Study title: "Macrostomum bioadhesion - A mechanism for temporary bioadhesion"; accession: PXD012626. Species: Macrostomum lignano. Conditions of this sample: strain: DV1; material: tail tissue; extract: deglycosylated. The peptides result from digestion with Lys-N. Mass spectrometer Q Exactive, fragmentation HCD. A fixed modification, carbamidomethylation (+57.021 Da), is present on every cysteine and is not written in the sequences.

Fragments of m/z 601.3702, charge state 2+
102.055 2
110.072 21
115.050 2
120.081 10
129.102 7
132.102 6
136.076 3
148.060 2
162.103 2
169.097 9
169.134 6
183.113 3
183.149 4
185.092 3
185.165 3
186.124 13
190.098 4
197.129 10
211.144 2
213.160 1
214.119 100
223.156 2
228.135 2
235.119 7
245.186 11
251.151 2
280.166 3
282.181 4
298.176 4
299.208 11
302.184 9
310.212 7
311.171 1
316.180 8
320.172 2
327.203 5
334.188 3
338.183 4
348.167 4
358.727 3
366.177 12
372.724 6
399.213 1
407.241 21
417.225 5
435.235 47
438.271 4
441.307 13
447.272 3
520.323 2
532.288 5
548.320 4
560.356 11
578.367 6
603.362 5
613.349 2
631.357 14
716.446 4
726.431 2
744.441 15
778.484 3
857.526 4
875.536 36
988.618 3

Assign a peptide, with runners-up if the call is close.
{"GGVLPSIHPVLL": "almost certain"}

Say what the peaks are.
immonium H 110.072; b2 115.050; y1 132.102; internal PV-CO 169.134; internal LP-CO 183.149; internal PS 185.092; internal VL-CO 185.165; a3 186.124; internal PV 197.129; internal LP 211.144; internal VL 213.160; b3 214.119; internal IH-CO 223.156; internal HP 235.119; y2 245.186; internal IH 251.151; internal LPS-H2O 280.166; internal LPS 298.176; a4 299.208; internal VLP 310.212; internal SIH-H2O 320.172; b4 327.203; internal HPV 334.188; internal SIH 338.183; internal PSIH 435.235; y8++ 438.271; y4 441.307; internal IHPV 447.272; internal PSIHP 532.288; y5 578.367; internal PSIHPV 631.357; y7 778.484; y8-H2O 857.526; y8 875.536; y9 988.618

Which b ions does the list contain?
b2, b3 and b4.

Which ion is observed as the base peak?
m/z 214.119 is identified as b3, representing the first 3 residues (GGV), charge 1+.